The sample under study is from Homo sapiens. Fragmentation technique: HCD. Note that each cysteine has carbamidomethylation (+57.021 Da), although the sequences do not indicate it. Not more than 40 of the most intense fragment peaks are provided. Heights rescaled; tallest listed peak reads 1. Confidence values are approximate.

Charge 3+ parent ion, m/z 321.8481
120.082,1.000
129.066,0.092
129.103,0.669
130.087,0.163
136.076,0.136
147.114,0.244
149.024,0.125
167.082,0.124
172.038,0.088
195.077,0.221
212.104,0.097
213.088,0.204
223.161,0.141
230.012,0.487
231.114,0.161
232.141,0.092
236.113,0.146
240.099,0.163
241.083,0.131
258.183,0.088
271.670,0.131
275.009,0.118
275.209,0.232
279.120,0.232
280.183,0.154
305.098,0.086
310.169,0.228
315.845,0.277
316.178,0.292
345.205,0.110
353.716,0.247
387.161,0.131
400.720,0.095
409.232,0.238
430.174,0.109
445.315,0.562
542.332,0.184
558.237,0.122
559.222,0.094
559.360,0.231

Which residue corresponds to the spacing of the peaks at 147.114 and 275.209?
Difference 128.095, in line with lysine (K) (residue mass 128.095).

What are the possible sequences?
QEFNGLKK, probability 99%

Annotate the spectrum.
F immonium 120.082 | y(1)-H2O 129.103 | y(1)-NH3 130.087 | y(1) 147.114 | y(4)++ 223.161 | b(2)-H2O 240.099 | b(2)-NH3 241.083 | y(2)-NH3 258.183 | y(5)-NH3++ 271.670 | y(2) 275.209 | y(5)++ 280.183 | p-H2O+++ 315.845 | p-H2O+++ isotope 316.178 | y(6)-NH3++ 345.205 | y(6)++ 353.716 | y(7)-H2O++ 409.232 | y(4) 445.315 | y(5)-NH3 542.332 | b(5)-H2O 558.237 | b(5)-NH3 559.222 | y(5) 559.360